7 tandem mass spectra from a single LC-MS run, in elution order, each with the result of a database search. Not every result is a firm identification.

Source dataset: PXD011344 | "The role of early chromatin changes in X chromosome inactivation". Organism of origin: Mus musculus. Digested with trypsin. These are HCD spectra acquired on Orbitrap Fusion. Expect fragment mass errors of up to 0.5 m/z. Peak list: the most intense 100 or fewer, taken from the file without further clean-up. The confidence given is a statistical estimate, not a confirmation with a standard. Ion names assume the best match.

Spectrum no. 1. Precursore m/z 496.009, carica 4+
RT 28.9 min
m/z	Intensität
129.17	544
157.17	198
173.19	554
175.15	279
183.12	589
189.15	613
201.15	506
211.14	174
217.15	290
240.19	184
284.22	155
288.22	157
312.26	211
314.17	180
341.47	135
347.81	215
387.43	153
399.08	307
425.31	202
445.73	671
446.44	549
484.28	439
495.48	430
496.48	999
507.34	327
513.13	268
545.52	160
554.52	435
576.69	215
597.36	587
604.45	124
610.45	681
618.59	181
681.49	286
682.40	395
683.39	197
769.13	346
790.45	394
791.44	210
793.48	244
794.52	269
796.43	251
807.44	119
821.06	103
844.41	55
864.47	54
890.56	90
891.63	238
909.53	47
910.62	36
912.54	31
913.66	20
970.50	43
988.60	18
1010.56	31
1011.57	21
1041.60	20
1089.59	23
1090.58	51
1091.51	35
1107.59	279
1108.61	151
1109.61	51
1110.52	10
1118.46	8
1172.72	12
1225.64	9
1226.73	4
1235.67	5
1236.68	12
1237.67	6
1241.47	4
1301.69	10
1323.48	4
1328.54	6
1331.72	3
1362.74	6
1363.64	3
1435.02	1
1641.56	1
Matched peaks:
- y(1)-H2O, 157.17
- y(1), 175.15
- a(2), 201.15
- b(2)-H2O, 211.14
- y(2), 312.26
- b(3)-H2O, 314.17
- y(3), 425.31
- y(14)³⁺, 513.13
- y(10)-H2O²⁺, 545.52
- y(10)²⁺, 554.52
- y(11)²⁺, 618.59
- y(6), 682.40
- y(6) iso1, 683.39
- y(14)²⁺, 769.13
- y(7), 796.43
- y(8), 909.53
- y(9), 1010.56
- y(9) iso1, 1011.57
- y(10)-H2O, 1089.59
- y(10)-NH3, 1090.58
- y(10)-NH3 iso1, 1091.51
- y(10), 1107.59
- y(10) iso1, 1108.61
- y(11), 1235.67
Suggested sequence: EVCLATEKPTINGEAIHR
ID confidence: 99%
PTMs: none; Formula: C84H141N25O28S; Cleavages seen: 10 of 17; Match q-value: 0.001

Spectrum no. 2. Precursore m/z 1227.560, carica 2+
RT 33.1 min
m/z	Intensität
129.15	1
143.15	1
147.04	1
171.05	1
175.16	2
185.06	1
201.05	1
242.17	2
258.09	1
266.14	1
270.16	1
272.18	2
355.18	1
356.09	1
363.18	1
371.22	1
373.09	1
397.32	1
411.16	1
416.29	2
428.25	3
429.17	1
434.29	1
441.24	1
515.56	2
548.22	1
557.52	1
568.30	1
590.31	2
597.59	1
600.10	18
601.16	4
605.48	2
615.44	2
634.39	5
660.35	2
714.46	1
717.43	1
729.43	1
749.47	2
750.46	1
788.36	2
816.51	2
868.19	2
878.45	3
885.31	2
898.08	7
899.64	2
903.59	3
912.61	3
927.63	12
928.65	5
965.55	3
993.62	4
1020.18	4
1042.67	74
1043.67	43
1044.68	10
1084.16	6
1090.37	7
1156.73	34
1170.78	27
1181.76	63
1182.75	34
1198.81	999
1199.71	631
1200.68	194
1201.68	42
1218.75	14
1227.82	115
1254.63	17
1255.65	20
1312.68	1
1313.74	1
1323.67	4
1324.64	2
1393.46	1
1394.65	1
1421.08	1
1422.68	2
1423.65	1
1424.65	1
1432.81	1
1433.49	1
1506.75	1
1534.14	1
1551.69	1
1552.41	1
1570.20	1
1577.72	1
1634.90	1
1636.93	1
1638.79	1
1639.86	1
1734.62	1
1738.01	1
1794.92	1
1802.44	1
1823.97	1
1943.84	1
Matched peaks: -
Suggested sequence: SSIQEDGVSEVSDKDEDSLASTR
ID confidence: 60%

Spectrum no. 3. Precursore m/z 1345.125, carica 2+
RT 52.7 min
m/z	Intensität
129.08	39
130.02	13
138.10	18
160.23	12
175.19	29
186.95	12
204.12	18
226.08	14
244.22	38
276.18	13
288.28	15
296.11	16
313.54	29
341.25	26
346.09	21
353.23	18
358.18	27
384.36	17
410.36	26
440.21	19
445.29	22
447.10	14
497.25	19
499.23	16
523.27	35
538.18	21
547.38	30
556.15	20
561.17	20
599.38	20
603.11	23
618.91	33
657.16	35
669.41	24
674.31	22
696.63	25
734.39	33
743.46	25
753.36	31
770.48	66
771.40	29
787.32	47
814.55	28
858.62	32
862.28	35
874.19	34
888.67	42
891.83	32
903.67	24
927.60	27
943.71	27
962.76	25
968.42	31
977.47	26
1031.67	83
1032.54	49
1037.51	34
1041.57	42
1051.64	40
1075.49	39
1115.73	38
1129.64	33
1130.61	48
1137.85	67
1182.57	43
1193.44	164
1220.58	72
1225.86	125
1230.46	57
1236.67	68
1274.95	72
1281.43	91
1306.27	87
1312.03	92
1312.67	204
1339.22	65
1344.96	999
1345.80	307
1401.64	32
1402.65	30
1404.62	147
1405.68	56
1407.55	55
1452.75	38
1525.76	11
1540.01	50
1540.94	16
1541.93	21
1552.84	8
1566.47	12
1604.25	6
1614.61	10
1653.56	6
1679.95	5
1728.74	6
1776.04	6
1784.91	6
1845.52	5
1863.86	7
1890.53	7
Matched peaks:
- y(1)-H2O, 129.08
- y(2)-H2O, 226.08
- y(2), 244.22
- y(3), 358.18
- b(4), 447.10
- b(5), 561.17
- b(6)-NH3, 657.16
- b(6), 674.31
- y(7), 734.39
- b(7)-NH3, 770.48
- b(7)-NH3 iso1, 771.40
- b(7), 787.32
- b(8), 874.19
- y(9), 977.47
- b(10), 1075.49
- y(11), 1193.44
- y(13), 1404.62
- y(13) iso1, 1405.68
- y(15), 1614.61
- y(16), 1728.74
Suggested sequence: TSEENLLSSNPIPNTDQDSSTTNPK
ID confidence: 99%
PTMs: none; Formula: C109H177N31O48; Cleavages seen: 13 of 24; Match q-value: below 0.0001

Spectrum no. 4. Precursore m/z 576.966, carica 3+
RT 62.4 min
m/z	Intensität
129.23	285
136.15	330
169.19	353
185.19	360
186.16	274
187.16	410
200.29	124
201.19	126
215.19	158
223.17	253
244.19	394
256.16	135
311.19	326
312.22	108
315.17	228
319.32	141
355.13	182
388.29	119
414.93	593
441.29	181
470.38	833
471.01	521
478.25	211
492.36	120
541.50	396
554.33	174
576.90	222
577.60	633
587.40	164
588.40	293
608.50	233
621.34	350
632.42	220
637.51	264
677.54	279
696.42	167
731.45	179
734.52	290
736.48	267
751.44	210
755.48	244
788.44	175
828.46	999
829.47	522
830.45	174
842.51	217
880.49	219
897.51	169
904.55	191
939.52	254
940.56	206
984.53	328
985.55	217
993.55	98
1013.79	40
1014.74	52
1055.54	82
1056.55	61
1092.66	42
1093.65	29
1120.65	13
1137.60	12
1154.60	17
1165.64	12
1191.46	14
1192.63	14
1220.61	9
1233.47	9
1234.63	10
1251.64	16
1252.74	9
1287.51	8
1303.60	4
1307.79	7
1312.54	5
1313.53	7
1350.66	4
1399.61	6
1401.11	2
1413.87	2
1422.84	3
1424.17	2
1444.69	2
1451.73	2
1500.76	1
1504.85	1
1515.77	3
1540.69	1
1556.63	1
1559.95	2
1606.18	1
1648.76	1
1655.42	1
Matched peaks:
- y(1)-H2O or y(2)-H2O²⁺, 129.23
- imm Y, 136.15
- b(3), 315.17
- y(3), 388.29
- y(7)²⁺, 414.93
- y(8)²⁺, 471.01
- b(4), 478.25
- y(5), 632.42
- y(6), 731.45
- b(7), 788.44
- y(7), 828.46
- y(7) iso1, 829.47
- y(9), 1055.54
- y(9) iso1, 1056.55
- y(10), 1154.60
Suggested sequence: NAEYPVNLPVEDIQK
ID confidence: 99%
PTMs: none; Formula: C77H121N19O26; Cleavages seen: 9 of 14; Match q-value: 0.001

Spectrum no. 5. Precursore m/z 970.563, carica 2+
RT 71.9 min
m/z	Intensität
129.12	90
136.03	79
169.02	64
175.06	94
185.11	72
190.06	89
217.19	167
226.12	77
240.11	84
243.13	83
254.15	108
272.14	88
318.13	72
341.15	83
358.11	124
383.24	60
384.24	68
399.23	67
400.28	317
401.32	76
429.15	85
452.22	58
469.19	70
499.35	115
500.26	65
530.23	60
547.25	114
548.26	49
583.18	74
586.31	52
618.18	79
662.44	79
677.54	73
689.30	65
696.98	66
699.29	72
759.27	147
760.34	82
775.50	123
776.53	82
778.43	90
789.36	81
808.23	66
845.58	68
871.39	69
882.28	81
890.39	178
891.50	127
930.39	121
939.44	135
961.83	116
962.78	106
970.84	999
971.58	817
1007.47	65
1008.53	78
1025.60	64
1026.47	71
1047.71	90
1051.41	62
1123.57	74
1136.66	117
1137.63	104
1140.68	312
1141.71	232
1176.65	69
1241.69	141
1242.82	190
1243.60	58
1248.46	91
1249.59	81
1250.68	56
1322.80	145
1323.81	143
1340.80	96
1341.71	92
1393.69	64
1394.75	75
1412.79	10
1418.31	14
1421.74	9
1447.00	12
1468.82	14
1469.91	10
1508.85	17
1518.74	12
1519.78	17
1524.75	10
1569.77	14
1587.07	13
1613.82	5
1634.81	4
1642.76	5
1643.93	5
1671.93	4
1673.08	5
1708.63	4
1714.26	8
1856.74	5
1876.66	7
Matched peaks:
- y(1), 175.06
- b(3)-H2O, 254.15
- b(3), 272.14
- b(6)-NH3, 583.18
- b(7), 699.29
- y(14)²⁺, 778.43
- y(8), 930.39
- parent-H2O²⁺, 961.83
- y(9)-H2O, 1025.60
- b(11), 1123.57
- y(10), 1140.68
- y(10) iso1, 1141.71
- y(11), 1241.69
- y(12), 1340.80
- y(12) iso1, 1341.71
- y(13), 1468.82
- y(13) iso1, 1469.91
Suggested sequence: LSALSQVTPLLTNIEKGR
ID confidence: 98%
PTMs: none; Formula: C85H150N24O27; Cleavages seen: 9 of 17; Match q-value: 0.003

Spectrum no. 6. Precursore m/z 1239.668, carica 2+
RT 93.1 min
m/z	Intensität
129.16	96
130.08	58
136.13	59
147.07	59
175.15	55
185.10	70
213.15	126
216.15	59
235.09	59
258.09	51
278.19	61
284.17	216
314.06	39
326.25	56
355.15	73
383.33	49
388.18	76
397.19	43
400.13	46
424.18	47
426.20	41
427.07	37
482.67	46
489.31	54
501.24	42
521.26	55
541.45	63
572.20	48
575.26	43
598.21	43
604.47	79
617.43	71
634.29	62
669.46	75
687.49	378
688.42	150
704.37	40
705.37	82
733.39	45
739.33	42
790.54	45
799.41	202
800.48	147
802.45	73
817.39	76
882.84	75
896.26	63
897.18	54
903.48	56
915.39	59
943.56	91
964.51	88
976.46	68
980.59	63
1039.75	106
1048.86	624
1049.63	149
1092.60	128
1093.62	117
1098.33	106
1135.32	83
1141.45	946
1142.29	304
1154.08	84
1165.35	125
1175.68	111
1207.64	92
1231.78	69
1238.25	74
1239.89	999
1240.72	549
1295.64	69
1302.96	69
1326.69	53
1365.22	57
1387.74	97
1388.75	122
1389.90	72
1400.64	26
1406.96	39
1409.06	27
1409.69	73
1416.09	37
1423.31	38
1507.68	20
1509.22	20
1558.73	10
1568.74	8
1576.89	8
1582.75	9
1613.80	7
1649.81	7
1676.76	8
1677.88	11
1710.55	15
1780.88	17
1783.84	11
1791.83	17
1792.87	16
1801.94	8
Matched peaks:
- y(1)-H2O, 129.16
- y(1), 147.07
- a(2), 185.10
- b(2), 213.15
- y(2)-NH3, 258.09
- b(3), 284.17
- a(4), 355.15
- b(4), 383.33
- y(3), 388.18
- y(4), 489.31
- y(5)-H2O, 572.20
- b(6), 617.43
- y(6)-H2O, 669.46
- y(6), 687.49
- y(6) iso1, 688.42
- y(7), 802.45
- b(9), 903.48
- y(8), 915.39
- y(19)-H2O²⁺, 1039.75
- y(19)²⁺, 1048.86
- y(20)²⁺, 1098.33
- b(17), 1791.83
- b(17) iso1, 1792.87
Suggested sequence: LVAVPHGNDIASLFELDPTTLQK
ID confidence: 99%
PTMs: none; Formula: C112H180N28O35; Cleavages seen: 11 of 22; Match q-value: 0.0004

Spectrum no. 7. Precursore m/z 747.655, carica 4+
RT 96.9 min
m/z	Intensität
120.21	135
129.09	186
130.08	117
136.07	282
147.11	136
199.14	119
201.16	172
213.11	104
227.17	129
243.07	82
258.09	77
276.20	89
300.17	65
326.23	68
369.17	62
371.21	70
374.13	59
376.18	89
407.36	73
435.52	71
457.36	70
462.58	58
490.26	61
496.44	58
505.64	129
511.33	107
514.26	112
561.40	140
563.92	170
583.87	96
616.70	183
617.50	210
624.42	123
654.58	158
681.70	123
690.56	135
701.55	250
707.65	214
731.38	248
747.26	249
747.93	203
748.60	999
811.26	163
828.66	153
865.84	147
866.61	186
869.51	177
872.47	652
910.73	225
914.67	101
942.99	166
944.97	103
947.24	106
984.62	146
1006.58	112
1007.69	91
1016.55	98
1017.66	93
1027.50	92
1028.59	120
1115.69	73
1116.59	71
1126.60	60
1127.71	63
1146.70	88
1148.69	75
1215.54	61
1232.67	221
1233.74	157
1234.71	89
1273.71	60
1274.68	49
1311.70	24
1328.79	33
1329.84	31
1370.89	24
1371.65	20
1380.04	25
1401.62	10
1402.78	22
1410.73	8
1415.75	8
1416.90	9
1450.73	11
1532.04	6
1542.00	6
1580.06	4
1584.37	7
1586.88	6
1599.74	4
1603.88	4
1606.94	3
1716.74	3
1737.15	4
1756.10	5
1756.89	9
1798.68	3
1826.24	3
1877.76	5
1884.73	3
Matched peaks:
- imm F, 120.21
- y(1)-H2O, 129.09
- y(1), 147.11
- y(2)-H2O, 276.20
- y(3), 407.36
- b(8)²⁺, 435.52
- y(5), 561.40
- b(12)²⁺, 701.55
- y(7), 731.38
- b(8), 869.51
- y(9), 1006.58
- y(9) iso1, 1007.69
- b(9), 1016.55
- b(10)-H2O, 1126.60
- b(21)-H2O²⁺, 1148.69
- y(11), 1232.67
- y(11) iso1, 1233.74
- b(11), 1273.71
- b(11) iso1, 1274.68
- y(13), 1402.78
- y(15), 1586.88
Suggested sequence: VAATRQEIFQEQLAAVPEFQGLGPLFK
ID confidence: 99%
PTMs: none; Formula: C138H215N35O39; Cleavages seen: 11 of 26; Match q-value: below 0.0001